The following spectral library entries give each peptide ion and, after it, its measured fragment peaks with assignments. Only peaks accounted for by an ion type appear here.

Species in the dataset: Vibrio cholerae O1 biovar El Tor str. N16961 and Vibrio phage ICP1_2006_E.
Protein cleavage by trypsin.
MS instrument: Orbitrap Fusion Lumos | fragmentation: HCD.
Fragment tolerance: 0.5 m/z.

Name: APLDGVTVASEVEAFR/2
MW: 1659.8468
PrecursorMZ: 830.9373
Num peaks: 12
141.0 100 a2
169.0 75 b2
175.1 79 y1
305.0 48 y2-17
393.2 38 y3
397.0 51 b4
454.1 49 b5
621.2 43 y5
908.4 79 y8
1007.4 40 y9
1108.4 75 y10
1264.4 34 y12
P(correct): 99%